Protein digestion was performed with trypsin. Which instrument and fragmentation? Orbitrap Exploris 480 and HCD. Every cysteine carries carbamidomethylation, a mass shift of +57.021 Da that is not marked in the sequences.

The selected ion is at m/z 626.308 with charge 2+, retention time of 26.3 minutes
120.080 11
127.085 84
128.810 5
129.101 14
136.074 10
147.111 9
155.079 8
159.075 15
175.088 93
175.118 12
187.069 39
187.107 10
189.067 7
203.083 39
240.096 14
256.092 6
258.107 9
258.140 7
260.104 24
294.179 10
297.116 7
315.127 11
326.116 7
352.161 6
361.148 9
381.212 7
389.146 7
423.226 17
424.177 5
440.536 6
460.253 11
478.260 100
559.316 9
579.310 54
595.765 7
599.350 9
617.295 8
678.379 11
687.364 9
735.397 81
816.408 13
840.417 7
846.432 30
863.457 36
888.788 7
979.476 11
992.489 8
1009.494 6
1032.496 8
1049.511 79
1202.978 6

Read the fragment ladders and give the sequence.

For precursor m/z 626.308 and charge 2+: neutral mass 1250.601 Da.

y series, C-terminal end first, starting from the mass of water plus a proton (19.018):
y1 147.111: +128.093 = K
y2 294.179: +147.068 = F
y3 381.212: +87.033 = S
y4 478.260: +97.048 = P
y5 579.310: +101.050 = T
y6 678.379: +99.069 = V
y7 735.397: +57.018 = G
y8 863.457: +128.060 = Q
y9 992.489: +129.032 = E
y10 1049.511: +57.022 = G
The last y ion falls 202.10 short of MH+, which corresponds to possibly T + T

b series, reading in from the N-terminus, initial value a proton (1.007):
b2 203.083: +202.076 = a gap consistent with A + M, or D + S, or T + T
b3 260.104: +57.021 = G
b4 389.146: +129.042 = E

Together the steps give [gap 202.076]GEQGVTPSFK, with each open stretch written as its mass.

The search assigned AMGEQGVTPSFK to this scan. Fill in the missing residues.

202.076: AM, 202.078 by calculation
Calculated mass 1250.597 Da; observed 1250.601 Da.

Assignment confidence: 0.99
Ions assigned:
- y1, 147.111
- y2, 294.179
- y3, 381.212
- y4, 478.260
- y5, 579.310
- y6, 678.379
- y7, 735.397
- y8, 863.457
- y9, 992.489
- y10, 1049.511
- b2, 203.083
- b3, 260.104
- b4, 389.146
- y1-H2O, 129.101
- y4-H2O, 460.253
- y8-NH3, 846.432
- y8-H2O^2, 423.226
- y10-NH3, 1032.496
- a2, 175.088
- a4, 361.148
- prec-H2O^2, 617.295
- internal-GE-CO, 159.075
- internal-GE, 187.069
- internal-MG, 189.067
- internal-EQ-H2O, 240.096
- internal-EQ, 258.107
- internal-GEQ-H2O, 297.116
- internal-GEQ, 315.127
- immonium F, 120.080